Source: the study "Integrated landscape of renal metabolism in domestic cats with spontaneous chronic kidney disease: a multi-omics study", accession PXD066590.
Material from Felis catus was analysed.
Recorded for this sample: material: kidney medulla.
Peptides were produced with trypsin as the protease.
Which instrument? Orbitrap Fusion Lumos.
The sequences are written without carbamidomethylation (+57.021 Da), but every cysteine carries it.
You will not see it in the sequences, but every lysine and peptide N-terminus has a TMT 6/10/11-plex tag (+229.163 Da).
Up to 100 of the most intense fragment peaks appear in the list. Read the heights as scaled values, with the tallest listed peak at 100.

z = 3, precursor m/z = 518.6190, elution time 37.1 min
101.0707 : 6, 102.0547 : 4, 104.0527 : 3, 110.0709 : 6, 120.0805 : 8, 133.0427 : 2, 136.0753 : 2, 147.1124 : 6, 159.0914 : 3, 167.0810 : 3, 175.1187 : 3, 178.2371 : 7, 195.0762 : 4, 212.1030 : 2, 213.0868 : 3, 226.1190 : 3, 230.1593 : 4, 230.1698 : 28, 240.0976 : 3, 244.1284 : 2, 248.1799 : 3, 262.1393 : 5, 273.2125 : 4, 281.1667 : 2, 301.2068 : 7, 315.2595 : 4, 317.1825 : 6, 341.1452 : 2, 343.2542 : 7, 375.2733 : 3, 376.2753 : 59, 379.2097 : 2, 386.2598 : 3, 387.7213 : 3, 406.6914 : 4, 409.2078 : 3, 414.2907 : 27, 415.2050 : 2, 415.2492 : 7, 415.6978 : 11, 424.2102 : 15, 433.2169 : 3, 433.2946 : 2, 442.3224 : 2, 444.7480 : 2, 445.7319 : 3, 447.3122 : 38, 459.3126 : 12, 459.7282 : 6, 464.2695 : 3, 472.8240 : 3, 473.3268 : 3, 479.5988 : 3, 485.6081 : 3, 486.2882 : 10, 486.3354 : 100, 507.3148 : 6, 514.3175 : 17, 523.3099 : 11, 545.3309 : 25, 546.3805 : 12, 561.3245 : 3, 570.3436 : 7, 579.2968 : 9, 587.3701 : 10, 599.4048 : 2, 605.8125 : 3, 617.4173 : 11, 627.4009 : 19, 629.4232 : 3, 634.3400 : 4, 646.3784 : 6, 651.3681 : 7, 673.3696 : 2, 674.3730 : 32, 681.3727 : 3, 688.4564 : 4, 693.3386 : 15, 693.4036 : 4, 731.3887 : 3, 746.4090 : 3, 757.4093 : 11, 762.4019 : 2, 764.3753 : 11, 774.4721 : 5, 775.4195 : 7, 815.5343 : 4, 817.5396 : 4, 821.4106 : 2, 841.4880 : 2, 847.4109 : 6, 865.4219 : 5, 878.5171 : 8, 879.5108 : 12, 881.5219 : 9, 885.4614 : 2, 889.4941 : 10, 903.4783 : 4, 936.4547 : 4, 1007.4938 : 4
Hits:
#1 ALMETQQM[+15.9949]K [99%]
PTMs: oxidation on M8
Cleavages seen: 8 of 8
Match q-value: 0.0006
Neutral mass: 1552.835 Da
Explained peaks: 376.2753 y1, 523.3099 y2, 651.3681 y3, 301.2068 b1, 414.2907 b2, 545.3309 b3, 674.3730 b4, 775.4195 b5, 903.4783 b6, 459.3126 y2-64, 587.3701 y3-64, 634.3400 y3-17, 762.4019 y4-17, 757.4093 b5-18, 885.4614 b6-18, 273.2125 a1, 646.3784 a4, 101.0707 immonium Q, 102.0547 immonium E, 104.0527 immonium M, 230.1698 cleaved tag